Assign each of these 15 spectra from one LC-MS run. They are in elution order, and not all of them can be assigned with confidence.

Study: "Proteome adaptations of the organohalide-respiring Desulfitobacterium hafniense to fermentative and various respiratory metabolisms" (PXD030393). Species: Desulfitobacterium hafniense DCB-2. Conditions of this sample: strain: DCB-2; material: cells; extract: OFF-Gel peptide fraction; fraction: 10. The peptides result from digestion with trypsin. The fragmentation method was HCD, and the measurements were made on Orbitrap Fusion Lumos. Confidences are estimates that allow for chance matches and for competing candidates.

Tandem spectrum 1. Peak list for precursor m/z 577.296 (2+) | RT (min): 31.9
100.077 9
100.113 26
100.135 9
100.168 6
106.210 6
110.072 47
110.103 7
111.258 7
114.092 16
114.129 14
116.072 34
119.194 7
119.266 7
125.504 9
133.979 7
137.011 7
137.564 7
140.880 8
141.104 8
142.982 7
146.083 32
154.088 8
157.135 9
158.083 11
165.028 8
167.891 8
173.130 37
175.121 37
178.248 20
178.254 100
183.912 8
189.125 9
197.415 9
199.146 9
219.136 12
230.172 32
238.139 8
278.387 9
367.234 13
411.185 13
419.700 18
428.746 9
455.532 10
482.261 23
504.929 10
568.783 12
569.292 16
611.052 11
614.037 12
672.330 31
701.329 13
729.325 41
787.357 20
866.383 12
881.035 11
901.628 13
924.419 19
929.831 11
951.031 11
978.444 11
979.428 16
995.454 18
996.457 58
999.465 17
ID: [+229.1629]-HDSC[+57.0215]HLR
Reliability: 98%
Peak annotations: 110.072 imm H, 175.121 y(1), 230.172 whole tag, 367.234 b(1), 411.185 internal-C[+57.0215]HL, 482.261 b(2), 568.783 prec-NH3^2+, 569.292 b(3), 672.330 y(5), 701.329 a(4), 729.325 b(4), 787.357 y(6), 866.383 b(5)

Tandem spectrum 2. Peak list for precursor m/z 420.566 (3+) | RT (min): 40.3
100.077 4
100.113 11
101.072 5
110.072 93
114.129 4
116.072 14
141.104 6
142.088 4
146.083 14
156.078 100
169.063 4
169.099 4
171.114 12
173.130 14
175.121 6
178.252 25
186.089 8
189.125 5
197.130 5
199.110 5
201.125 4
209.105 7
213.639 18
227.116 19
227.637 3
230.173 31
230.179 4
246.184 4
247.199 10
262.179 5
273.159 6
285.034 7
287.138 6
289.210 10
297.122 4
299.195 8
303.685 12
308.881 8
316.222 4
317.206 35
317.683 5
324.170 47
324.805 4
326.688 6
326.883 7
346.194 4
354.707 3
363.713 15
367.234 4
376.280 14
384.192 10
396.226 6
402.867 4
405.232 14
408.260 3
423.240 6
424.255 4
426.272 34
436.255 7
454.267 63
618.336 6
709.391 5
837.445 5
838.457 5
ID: [+229.1629]-SHPTGQVPAH
Reliability: 99%
Peak annotations: 101.072 imm Q, 110.072 imm H, 141.104 internal-PA-CO, 156.078 y(1), 169.099 internal-PA, 171.114 internal-PT-CO, 186.089 internal-GQ, 197.130 internal-VP, 199.110 internal-PT, 209.105 y(2)-H2O, 227.116 y(2), 227.637 b(2)^2+, 230.173 whole tag, 287.138 internal-TGQ, 289.210 a(1), 317.206 b(1), 317.683 b(4)-H2O^2+, 324.170 y(3), 326.688 b(4)^2+, 346.194 b(5)-H2O^2+, 384.192 internal-PTGQ, 396.226 internal-QVPA, 423.240 y(4), 426.272 a(2), 436.255 b(2)-H2O, 454.267 b(2), 709.391 b(5), 837.445 b(6)

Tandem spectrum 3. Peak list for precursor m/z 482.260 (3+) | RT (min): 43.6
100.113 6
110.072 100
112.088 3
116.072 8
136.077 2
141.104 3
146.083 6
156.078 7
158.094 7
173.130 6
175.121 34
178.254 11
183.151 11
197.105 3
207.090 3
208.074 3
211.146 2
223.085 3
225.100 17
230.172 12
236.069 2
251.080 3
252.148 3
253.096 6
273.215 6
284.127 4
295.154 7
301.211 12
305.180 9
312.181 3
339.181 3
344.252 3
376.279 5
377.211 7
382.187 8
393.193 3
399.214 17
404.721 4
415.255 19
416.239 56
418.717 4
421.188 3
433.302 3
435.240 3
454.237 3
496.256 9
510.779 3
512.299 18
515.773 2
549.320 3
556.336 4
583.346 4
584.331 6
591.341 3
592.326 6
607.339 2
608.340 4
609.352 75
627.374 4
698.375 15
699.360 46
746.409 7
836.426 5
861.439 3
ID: [+229.1629]-AN[+0.9840]PADHPLSHR
Reliability: 95%
Peak annotations: 110.072 imm H, 112.088 imm R-NH3, 158.094 y(1)-NH3, 175.121 y(1), 183.151 internal-PL-CO, 197.105 internal-SH-CO, 207.090 internal-SH-H2O, 211.146 internal-PL, 225.100 internal-SH, 230.172 whole tag, 253.096 internal-DH, 273.215 a(1), 284.127 internal-N[+0.9840]PA, 295.154 y(2)-NH3, 301.211 b(1), 305.180 y(5)^2+, 312.181 y(2), 382.187 y(3)-NH3, 399.214 y(3), 416.239 b(2), 418.717 b(6)^2+, 421.188 internal-PADH, 435.240 internal-HPLS, 512.299 y(4), 556.336 a(4), 584.331 b(4), 591.341 y(5)-H2O, 592.326 y(5)-NH3, 609.352 y(5), 699.360 b(5), 746.409 y(6), 836.426 b(6), 861.439 y(7)

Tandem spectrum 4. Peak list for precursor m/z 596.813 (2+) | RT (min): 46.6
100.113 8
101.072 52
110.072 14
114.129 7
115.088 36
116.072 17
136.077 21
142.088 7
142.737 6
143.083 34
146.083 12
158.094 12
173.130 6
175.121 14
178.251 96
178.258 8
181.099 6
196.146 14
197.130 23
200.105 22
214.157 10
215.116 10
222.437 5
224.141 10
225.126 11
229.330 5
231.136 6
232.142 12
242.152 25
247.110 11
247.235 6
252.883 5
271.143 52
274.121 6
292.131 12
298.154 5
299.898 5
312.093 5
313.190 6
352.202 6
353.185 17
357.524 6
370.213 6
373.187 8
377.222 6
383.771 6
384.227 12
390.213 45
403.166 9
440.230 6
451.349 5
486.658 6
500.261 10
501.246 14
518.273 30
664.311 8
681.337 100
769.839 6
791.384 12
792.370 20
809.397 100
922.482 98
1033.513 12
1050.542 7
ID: AAQLQYQGTGR
Reliability: 99%
Peak annotations: 101.072 imm Q, 115.088 a(2), 136.077 imm Y, 143.083 b(2), 158.094 y(1)-NH3, 175.121 y(1), 200.105 internal-AQ, 214.157 internal-QL-CO, 215.116 y(2)-NH3, 232.142 y(2), 242.152 internal-QL, 271.143 b(3), 292.131 internal-QY, 313.190 internal-AQL, 370.213 internal-QLQ, 373.187 y(4)-NH3, 384.227 b(4), 390.213 y(4), 500.261 y(5)-H2O, 501.246 y(5)-NH3, 518.273 y(5), 664.311 y(6)-NH3, 681.337 y(6), 791.384 y(7)-H2O, 792.370 y(7)-NH3, 809.397 y(7), 922.482 y(8), 1033.513 y(9)-NH3, 1050.542 y(9)

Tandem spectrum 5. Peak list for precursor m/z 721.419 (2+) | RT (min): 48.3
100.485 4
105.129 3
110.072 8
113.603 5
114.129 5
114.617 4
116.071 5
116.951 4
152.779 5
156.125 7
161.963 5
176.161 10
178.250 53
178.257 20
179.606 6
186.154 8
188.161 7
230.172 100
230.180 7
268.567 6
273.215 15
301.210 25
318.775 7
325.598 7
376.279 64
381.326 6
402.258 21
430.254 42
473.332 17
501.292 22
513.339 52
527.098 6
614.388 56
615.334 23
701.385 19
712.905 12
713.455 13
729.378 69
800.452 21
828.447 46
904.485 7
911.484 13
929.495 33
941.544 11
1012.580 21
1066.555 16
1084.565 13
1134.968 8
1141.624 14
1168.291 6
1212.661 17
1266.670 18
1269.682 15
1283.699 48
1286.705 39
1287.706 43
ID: [+229.1629]-AEANNVTHK[+229.1629]
Reliability: 99%
Peak annotations: 110.072 imm H, 230.172 whole tag, 273.215 a(1), 301.210 b(1), 376.279 y(1), 402.258 a(2), 430.254 b(2), 501.292 b(3), 513.339 y(2), 614.388 y(3), 615.334 b(4), 701.385 a(5), 712.905 prec-NH3^2+, 713.455 y(4), 729.378 b(5), 800.452 a(6), 828.447 b(6), 911.484 b(7)-H2O, 929.495 b(7), 941.544 y(6), 1012.580 y(7), 1066.555 b(8), 1141.624 y(8)

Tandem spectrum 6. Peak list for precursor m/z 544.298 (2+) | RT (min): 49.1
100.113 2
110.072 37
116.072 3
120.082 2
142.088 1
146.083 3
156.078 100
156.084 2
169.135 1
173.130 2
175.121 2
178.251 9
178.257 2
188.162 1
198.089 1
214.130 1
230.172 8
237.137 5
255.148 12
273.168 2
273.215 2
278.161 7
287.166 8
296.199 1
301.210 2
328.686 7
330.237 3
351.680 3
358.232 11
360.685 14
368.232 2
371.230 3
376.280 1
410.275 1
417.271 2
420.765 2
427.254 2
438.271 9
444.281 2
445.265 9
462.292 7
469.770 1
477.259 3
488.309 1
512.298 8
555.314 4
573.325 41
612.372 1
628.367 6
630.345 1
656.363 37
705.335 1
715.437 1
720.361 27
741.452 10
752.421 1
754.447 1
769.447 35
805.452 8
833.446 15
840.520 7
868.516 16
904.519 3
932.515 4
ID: [+229.1629]-QSQM[+15.9949]LVH
Reliability: 99%
Peak annotations: 110.072 imm H, 156.078 y(1), 230.172 whole tag, 237.137 y(2)-H2O, 255.148 y(2), 330.237 a(1), 358.232 b(1), 368.232 y(3), 417.271 a(2), 427.254 b(2)-H2O, 445.265 b(2), 512.298 prec-CH4SO^2+, 555.314 b(3)-H2O, 573.325 b(3), 656.363 b(4)-CH4SO, 720.361 b(4), 769.447 b(5)-CH4SO, 805.452 a(5), 833.446 b(5), 868.516 b(6)-CH4SO, 904.519 a(6), 932.515 b(6)

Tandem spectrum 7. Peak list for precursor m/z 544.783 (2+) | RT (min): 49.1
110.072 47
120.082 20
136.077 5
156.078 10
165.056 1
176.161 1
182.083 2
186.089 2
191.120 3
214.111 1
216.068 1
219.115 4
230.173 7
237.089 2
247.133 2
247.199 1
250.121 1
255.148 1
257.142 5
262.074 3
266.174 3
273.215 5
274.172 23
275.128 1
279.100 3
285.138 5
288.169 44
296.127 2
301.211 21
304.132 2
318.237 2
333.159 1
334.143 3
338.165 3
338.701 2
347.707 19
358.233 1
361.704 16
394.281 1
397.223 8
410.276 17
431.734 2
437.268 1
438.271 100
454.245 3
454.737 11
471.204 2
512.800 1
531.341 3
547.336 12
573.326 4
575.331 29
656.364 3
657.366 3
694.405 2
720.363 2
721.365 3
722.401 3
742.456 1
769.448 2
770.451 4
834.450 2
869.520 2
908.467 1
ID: [+229.1629]-AHHFANY
Reliability: 95%
Peak annotations: 110.072 imm H, 120.082 imm F, 136.077 imm Y, 182.083 y(1), 186.089 internal-AN, 191.120 internal-FA-CO, 219.115 internal-FA, 230.173 whole tag, 247.133 internal-HH-CO, 257.142 internal-HF-CO, 273.215 a(1), 275.128 internal-HH, 279.100 y(2)-NH3, 285.138 internal-HF, 296.127 y(2), 301.211 b(1), 333.159 internal-FAN, 361.704 b(4)^2+, 397.223 b(5)^2+, 410.276 a(2), 438.271 b(2), 454.245 b(6)^2+, 547.336 a(3), 575.331 b(3), 694.405 a(4), 722.401 b(4)

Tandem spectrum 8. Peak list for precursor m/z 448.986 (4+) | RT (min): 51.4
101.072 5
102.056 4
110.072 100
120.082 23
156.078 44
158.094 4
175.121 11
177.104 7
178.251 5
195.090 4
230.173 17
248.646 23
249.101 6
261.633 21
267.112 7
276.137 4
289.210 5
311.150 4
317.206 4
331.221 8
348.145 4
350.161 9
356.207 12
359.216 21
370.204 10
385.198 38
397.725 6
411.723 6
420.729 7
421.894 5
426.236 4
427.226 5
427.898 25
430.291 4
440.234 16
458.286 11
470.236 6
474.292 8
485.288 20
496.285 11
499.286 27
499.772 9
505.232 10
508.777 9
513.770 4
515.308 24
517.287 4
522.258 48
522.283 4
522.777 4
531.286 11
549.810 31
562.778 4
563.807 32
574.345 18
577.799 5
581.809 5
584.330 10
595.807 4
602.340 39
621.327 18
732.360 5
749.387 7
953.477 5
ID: [+229.1629]-EVGSHTGFQVHGH[+15.9949]R
Reliability: 75%
Next best: something else (prob. 25%)
Peak annotations: 101.072 imm Q, 102.056 imm E, 110.072 imm H, 120.082 imm F, 156.078 y(2)-NH3^2+, 158.094 y(1)-NH3, 175.121 y(1), 195.090 internal-HG, 230.173 whole tag, 261.633 y(4)^2+, 276.137 internal-FQ, 311.150 y(2)-NH3, 331.221 a(1), 348.145 internal-HGH[+15.9949], 359.216 b(1), 370.204 b(5)^2+, 385.198 y(3), 411.723 b(6)-H2O^2+, 420.729 b(6)^2+, 430.291 a(2), 440.234 b(7)-H2O^2+, 458.286 b(2), 505.232 y(4)-NH3, 513.770 b(8)-H2O^2+, 515.308 b(3), 522.258 y(4), 522.777 b(8)^2+, 574.345 a(4), 577.799 b(9)-H2O^2+, 584.330 b(4)-H2O, 602.340 b(4), 621.327 y(5), 732.360 y(6)-NH3, 749.387 y(6), 953.477 y(8)

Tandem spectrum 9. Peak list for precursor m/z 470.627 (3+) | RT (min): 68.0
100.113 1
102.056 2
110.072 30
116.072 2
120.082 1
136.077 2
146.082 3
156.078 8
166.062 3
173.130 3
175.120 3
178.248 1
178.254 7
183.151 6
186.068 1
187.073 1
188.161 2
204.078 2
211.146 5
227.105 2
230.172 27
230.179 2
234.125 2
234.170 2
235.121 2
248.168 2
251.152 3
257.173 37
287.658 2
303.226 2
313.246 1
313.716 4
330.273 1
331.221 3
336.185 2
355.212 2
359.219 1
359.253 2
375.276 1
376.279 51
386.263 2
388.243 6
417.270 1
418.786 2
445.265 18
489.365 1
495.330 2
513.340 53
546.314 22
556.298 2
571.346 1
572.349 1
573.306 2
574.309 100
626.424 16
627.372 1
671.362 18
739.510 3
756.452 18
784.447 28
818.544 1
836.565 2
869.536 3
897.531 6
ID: [+229.1629]-TGGEPLLHK[+229.1629]
Reliability: 99%
Peak annotations: 102.056 imm E, 110.072 imm H, 183.151 internal-PL-CO, 187.073 internal-GE, 211.146 internal-PL, 227.105 internal-EP, 230.172 whole tag, 251.152 internal-LH, 257.173 y(2)^2+, 303.226 a(1), 313.716 y(3)^2+, 331.221 b(1), 359.253 y(1)-NH3, 376.279 y(1), 388.243 b(2), 417.270 a(3), 418.786 y(5)^2+, 445.265 b(3), 495.330 y(2)-H2O, 513.340 y(2), 546.314 a(4), 556.298 b(4)-H2O, 574.309 b(4), 626.424 y(3), 671.362 b(5), 739.510 y(4), 756.452 a(6), 784.447 b(6), 836.565 y(5), 869.536 a(7), 897.531 b(7)

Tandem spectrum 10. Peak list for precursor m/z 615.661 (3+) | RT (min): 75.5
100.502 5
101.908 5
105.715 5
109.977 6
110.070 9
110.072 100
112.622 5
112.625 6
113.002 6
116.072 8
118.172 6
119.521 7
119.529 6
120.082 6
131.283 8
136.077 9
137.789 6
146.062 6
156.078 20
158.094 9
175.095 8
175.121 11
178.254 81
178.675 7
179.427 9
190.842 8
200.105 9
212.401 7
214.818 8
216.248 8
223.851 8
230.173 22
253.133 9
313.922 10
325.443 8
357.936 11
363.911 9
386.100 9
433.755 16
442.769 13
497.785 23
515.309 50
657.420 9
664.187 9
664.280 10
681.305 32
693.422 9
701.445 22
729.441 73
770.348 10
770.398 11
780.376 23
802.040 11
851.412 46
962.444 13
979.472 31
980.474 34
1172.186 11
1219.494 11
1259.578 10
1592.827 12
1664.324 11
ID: [+229.1629]-GLDTLHQAVTGAM[+31.9898]NR
Reliability: 85%
Next best: something else (prob. 15%)
Peak annotations: 110.072 imm H, 158.094 y(1)-NH3, 175.121 y(1), 200.105 internal-QA, 230.173 whole tag, 433.755 b(6)^2+, 497.785 b(7)^2+, 515.309 b(3), 664.280 y(6)-NH3, 681.305 y(6), 701.445 a(5), 729.441 b(5), 770.398 b(13)-NH3^2+, 780.376 y(7), 851.412 y(8), 962.444 y(9)-NH3, 979.472 y(9), 980.474 y(9) 13C

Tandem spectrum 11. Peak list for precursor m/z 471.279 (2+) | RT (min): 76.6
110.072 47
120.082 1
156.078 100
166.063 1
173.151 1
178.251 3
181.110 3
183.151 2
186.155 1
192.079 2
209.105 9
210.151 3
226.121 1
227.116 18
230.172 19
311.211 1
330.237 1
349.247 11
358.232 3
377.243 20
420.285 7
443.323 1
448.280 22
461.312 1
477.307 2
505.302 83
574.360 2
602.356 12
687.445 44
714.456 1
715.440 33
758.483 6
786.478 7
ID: [+229.1629]-FAGPLAH
Reliability: 99%
Peak annotations: 110.072 imm H, 120.082 imm F, 156.078 y(1), 209.105 y(2)-H2O, 226.121 internal-AGP, 227.116 y(2), 230.172 whole tag, 349.247 a(1), 377.243 b(1), 420.285 a(2), 448.280 b(2), 477.307 a(3), 505.302 b(3), 574.360 a(4), 602.356 b(4), 687.445 a(5), 715.440 b(5), 758.483 a(6), 786.478 b(6)

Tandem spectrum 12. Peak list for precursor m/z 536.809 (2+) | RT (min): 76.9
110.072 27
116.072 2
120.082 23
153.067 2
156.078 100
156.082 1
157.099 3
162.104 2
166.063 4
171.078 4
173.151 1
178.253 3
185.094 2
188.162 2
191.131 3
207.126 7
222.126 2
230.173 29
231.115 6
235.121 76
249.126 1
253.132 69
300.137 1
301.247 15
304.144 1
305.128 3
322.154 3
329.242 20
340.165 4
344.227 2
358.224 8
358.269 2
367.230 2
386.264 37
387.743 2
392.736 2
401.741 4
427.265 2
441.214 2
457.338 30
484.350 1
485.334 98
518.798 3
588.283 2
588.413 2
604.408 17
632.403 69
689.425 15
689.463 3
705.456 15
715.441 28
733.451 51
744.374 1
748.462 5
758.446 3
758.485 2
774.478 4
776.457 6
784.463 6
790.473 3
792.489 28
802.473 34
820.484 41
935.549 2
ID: [+229.1629]-VGVFTSPH
Reliability: 99%
Peak annotations: 110.072 imm H, 120.082 imm F, 156.078 y(1), 157.099 internal-GV, 185.094 internal-SP, 230.173 whole tag, 231.115 internal-FT-H2O, 235.121 y(2)-H2O, 249.126 internal-FT, 253.132 y(2), 301.247 a(1), 322.154 y(3)-H2O, 329.242 b(1), 340.165 y(3), 358.269 a(2), 386.264 b(2), 441.214 y(4), 457.338 a(3), 485.334 b(3), 588.283 y(5), 604.408 a(4), 632.403 b(4), 705.456 a(5), 715.441 b(5)-H2O, 733.451 b(5), 744.374 y(7), 792.489 a(6), 802.473 b(6)-H2O, 820.484 b(6)

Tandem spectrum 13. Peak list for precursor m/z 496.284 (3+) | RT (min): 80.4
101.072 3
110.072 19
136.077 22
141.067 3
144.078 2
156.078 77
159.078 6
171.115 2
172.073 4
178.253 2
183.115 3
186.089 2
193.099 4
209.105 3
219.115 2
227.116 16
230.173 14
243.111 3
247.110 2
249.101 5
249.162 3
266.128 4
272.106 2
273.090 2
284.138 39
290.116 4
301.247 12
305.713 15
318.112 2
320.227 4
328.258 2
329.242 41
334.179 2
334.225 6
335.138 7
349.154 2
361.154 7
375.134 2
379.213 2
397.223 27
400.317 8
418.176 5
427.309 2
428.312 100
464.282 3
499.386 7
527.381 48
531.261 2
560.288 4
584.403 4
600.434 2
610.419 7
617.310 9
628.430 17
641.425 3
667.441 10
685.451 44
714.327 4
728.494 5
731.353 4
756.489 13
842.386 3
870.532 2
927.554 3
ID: [+229.1629]-VVVTGANGYIGAH
Reliability: 99%
Peak annotations: 110.072 imm H, 136.077 imm Y, 141.067 internal-TG-H2O, 144.078 internal-NG-CO, 156.078 y(1), 159.078 internal-TG, 171.115 internal-IG, 172.073 internal-NG, 186.089 internal-AN, 209.105 y(2)-H2O, 227.116 y(2), 230.173 whole tag, 243.111 internal-GAN, 266.128 y(3)-H2O, 284.138 y(3), 301.247 a(1), 329.242 b(1), 334.179 internal-GYI, 335.138 internal-NGY, 379.213 y(4)-H2O, 397.223 y(4), 400.317 a(2), 428.312 b(2), 499.386 a(3), 527.381 b(3), 560.288 y(5), 600.434 a(4), 610.419 b(4)-H2O, 617.310 y(6), 628.430 b(4), 667.441 b(5)-H2O, 685.451 b(5), 714.327 y(7)-NH3, 728.494 a(6), 731.353 y(7), 756.489 b(6), 842.386 y(9)-NH3, 870.532 b(7), 927.554 b(8)

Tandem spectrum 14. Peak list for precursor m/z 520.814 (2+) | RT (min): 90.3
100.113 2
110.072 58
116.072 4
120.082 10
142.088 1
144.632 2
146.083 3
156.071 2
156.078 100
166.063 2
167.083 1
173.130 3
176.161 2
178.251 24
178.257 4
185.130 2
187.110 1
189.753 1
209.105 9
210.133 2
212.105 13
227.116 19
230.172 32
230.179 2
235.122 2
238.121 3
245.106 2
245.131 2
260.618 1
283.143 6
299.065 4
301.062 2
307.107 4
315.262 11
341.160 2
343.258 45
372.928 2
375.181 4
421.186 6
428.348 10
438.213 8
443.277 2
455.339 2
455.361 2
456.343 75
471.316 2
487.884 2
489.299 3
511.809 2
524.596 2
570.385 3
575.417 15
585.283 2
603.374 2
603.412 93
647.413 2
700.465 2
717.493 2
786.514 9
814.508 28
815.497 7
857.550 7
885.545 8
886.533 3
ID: [+229.1629]-LLFPNAH
Reliability: 99%
Peak annotations: 110.072 imm H, 120.082 imm F, 156.078 y(1), 209.105 y(2)-H2O, 212.105 internal-PN, 227.116 y(2), 230.172 whole tag, 245.131 internal-FP, 283.143 internal-PNA, 315.262 a(1), 341.160 y(3), 343.258 b(1), 421.186 y(4)-NH3, 428.348 a(2), 438.213 y(4), 456.343 b(2), 511.809 prec-H2O^2+, 575.417 a(3), 585.283 y(5), 603.412 b(3), 700.465 b(4), 786.514 a(5), 814.508 b(5), 857.550 a(6), 885.545 b(6)

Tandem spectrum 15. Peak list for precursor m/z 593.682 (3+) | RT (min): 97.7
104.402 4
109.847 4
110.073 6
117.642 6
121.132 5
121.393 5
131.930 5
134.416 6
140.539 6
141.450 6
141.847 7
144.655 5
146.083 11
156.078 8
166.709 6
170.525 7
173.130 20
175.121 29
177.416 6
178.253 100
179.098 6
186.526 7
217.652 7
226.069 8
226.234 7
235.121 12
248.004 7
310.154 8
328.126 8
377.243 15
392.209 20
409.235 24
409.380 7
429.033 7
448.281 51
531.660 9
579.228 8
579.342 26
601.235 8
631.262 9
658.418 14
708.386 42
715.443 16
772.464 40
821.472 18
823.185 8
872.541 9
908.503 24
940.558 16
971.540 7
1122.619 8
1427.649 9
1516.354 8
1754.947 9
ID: [+229.1629]-FAPLGGVSIQ[+0.9840]GLPHR
Reliability: 99%
Peak annotations: 110.073 imm H, 175.121 y(1), 235.121 internal-PH, 377.243 b(1), 392.209 y(3)-NH3, 409.235 y(3), 448.281 b(2), 579.342 y(5), 658.418 b(4), 708.386 y(6), 715.443 b(5), 772.464 b(6), 821.472 y(7), 908.503 y(8), 940.558 b(8)-H2O